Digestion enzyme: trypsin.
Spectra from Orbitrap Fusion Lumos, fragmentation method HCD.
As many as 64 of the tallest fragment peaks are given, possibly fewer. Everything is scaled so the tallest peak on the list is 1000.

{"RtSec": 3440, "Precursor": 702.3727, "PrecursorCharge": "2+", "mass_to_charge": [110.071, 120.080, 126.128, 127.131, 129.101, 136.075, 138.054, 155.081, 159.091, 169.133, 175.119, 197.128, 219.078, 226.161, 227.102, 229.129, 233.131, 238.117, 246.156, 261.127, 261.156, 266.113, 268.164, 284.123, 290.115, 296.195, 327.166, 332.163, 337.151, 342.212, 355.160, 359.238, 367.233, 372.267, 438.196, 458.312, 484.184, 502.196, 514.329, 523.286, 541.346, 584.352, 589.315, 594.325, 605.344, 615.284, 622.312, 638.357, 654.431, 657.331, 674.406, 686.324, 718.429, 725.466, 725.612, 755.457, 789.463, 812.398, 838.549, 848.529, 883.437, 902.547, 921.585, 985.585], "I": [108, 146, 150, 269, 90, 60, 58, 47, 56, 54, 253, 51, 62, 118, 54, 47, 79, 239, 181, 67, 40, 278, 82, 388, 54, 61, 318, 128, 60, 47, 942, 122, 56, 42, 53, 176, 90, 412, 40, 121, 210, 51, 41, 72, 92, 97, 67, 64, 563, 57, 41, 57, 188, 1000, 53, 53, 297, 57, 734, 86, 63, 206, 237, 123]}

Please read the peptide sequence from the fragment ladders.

The precursor at m/z 702.3727, charge 2+, has a neutral mass of 1402.731 Da.

From the C-terminus, the y series, with water plus one proton (19.018) as its origin:
y1 175.119: +156.101 = R
y2 246.156: +71.037 = A
y3 359.238: +113.082 = L/I
y4 458.312: +99.074 = V
y5 605.344: +147.032 = M(+15.99)
y6 718.429: +113.085 = L/I
y7 789.463: +71.034 = A
y8 902.547: +113.084 = L/I
MH+ minus the last y ion: 501.19 = a gap (residues unknown)

The b-ion series, read from the N-terminus, with a start of 1.007 (one proton):
b 284.123: +283.116 = a gap (could be P + W, in either order)
b 355.160: +71.037 = A
b 502.196: +147.036 = M(+15.99)
b 615.284: +113.088 = L/I
b 686.324: +71.040 = A

These singly charged ions give only part of the sequence: [gap 283.116]AM(ox)LALM(ox)VLAR. Read L as L or I.

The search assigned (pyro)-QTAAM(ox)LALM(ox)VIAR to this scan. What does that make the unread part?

283.116: (pyro)-QTA, 283.117 by calculation
Calculated mass 1402.731 Da; observed 1402.731 Da.

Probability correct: 99%
Ion assignments:
y7-64 725.466
b4 355.160
y8-64 838.549
y6-64 654.431
b5 502.196
b3 284.123
a4 327.166
y7 789.463
b3-18 266.113
y1 175.119
y5-64 541.346
y8 902.547
y6 718.429
y2 246.156
y4 458.312
AM(ox)L internal 332.163
y9-64 985.585
y3 359.238
b6 615.284
y5 605.344
b5-18 484.184
b4-18 337.151
b7 686.324
AAM(ox) internal 290.115
b5-64 438.196
y3-17 342.212
y2-17 229.129